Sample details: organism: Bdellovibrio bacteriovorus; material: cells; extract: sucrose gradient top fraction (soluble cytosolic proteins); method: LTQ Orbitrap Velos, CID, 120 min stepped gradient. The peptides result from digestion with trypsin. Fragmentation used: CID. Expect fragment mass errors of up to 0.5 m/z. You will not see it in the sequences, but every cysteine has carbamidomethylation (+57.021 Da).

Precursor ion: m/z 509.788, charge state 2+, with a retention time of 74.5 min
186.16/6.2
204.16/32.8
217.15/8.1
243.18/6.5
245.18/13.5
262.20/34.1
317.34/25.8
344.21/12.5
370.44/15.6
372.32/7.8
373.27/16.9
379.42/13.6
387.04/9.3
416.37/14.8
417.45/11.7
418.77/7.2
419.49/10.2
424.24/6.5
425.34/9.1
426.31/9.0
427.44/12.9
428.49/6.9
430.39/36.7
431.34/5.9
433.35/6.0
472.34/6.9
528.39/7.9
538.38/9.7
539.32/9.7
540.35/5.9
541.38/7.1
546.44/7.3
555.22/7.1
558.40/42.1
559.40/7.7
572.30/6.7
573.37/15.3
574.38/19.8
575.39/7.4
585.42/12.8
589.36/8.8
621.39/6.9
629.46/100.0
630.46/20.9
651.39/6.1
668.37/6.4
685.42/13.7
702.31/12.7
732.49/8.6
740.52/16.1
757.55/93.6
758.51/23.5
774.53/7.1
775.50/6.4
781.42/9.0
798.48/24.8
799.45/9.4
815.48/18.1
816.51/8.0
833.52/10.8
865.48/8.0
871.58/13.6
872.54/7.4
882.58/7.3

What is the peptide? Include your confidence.
FNQAQLLGK
Posterior probability: 0.99

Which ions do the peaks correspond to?
629.46 → y6
757.55 → y7
558.40 → y5
430.39 → y4
262.20 → b2
204.16 → y2
317.34 → y3
798.48 → b7-NH3
758.51 → y7 iso1
630.46 → y6 iso1
815.48 → b7
373.27 → b3-NH3
740.52 → y7-NH3
685.42 → b6-NH3
379.42 → y7++
871.58 → y8
245.18 → b2-NH3
702.31 → b6
799.45 → b7-NH3 iso1
589.36 → b5
816.51 → b7 iso1
372.32 → b3-H2O
559.40 → y5 iso1
872.54 → b8
541.38 → y5-NH3
572.30 → b5-NH3
186.16 → y2-H2O
433.35 → a4
431.34 → y4 iso1